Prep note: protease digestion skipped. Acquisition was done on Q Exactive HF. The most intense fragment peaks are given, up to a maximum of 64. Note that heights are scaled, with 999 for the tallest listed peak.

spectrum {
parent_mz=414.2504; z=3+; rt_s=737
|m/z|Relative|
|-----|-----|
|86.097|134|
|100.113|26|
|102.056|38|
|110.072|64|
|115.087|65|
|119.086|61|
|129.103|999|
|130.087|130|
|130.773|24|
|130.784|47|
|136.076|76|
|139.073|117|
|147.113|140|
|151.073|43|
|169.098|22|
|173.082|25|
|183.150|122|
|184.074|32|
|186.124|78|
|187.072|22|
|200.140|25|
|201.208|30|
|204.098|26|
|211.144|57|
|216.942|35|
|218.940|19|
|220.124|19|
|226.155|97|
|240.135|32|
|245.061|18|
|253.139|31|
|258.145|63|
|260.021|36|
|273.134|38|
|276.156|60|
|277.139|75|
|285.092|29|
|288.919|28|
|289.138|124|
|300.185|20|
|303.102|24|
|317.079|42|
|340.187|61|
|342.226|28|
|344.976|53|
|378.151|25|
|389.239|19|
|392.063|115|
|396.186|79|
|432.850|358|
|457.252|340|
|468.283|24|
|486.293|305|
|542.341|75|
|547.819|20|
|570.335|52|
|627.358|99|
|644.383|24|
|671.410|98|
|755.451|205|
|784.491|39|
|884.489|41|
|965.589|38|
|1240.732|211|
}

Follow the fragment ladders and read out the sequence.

Precursor m/z 414.2504 at 3+ works out to 1239.729 Da neutral mass.

The y-ion series, read from the C-terminus, with a start of 19.018 (water plus a proton):
y1 147.113: +128.095 = K
y2 276.156: +129.043 = E
y3 389.239: +113.083 = L/I
y4 486.293: +97.054 = P
y6 671.410: +185.117 = perhaps G + K (order unknown)
y7 784.491: +113.081 = L/I
Gap between the last y ion and the whole peptide (MH+): 456.25 = a stretch that the mass alone does not identify

In the b series, reading runs from the N-terminus and begins at a proton (1.007):
b ion 342.226: +341.219 = a stretch that the mass alone does not identify
b ion 457.252: +115.026 = D
b ion 570.335: +113.083 = L/I
b ion 627.358: +57.023 = G
b ion 755.451: +128.093 = K
b ion 965.589: +210.138 = perhaps L/I + P (order unknown)
The last b ion falls 257.14 short of MH+ minus water, which corresponds to perhaps E + K, or R + T (order unknown)

Sequence with mass gaps: {341.219}DLGKPLEK. L = Leu or Ile.

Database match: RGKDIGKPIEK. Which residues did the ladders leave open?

- RGK: calculated 341.218, observed 341.219
Total: 1239.730 Da calculated, 1239.729 Da from the precursor.

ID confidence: 99%
Fragment matches: 129.103 = y1-H2O, 457.252 = b4, 486.293 = y4, 1240.732 = parent, 755.451 = b7, 147.113 = y1, 86.097 = imm L/I, 130.087 = y1-NH3, 627.358 = b6, 671.410 = y6, 542.341 = a5, 258.145 = y2-H2O, 340.187 = int PIE, 276.156 = y2, 570.335 = b5, 784.491 = y7, 965.589 = b9, 102.056 = imm E, 342.226 = b3, 468.283 = y4-H2O, 547.819 = b10(2+), 220.124 = b4-H2O(2+), 389.239 = y3